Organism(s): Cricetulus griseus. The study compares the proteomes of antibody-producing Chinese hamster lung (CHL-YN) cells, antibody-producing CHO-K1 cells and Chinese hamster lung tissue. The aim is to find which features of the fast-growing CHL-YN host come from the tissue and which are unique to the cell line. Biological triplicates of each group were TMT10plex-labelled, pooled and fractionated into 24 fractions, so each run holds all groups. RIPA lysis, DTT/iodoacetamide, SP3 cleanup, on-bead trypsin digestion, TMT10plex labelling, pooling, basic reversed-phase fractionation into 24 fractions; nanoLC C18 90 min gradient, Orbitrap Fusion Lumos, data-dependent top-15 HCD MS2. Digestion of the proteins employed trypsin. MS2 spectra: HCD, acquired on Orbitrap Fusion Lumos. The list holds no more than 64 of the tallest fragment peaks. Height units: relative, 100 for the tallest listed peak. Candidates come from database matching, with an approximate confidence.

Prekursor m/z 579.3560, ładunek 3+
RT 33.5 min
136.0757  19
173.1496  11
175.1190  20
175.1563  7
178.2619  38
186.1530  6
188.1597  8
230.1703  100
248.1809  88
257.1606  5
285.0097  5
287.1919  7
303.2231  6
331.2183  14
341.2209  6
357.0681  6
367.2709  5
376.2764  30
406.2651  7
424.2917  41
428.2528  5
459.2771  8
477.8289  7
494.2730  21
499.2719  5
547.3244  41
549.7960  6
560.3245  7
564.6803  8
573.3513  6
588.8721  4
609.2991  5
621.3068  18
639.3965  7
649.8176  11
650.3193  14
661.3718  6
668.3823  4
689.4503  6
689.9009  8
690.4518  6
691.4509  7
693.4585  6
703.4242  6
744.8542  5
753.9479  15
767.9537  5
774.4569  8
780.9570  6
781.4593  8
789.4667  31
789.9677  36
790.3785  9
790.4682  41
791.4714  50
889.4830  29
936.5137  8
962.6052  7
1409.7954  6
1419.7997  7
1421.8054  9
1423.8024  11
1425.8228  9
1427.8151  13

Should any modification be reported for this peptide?
Reportable modification: yes; a TMT 6/10/11-plex tag on the N-terminus, a TMT 6/10/11-plex tag on K8 and a TMT 6/10/11-plex tag on K9.

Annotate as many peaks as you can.
y1 +K[TMT6plex] at 376.28, y2++ +K[TMT6plex] at 367.27, y3++ +N at 424.29, y4 +D at 962.61, y6++ +TL at 588.87, y7++ +T at 639.40, y8++ +Q at 703.42, b1 +[TMT6plex]-T at 331.22, b2 +Q at 459.28, b3 +T at 560.32, b4 +T at 661.37, b5 +L at 774.46, b6 +D at 889.48, a1 at 303.22, precursor-H2O+++ at 573.35, intact tag at 230.17

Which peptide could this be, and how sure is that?
1) [TMT6plex]-TQTTLDNK[TMT6plex]K[TMT6plex], 99%

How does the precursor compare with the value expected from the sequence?
m/z calculated: 579.3556. Resulting error: +0.8 ppm.

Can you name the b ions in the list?
b1, b2, b3, b4, b5 and b6.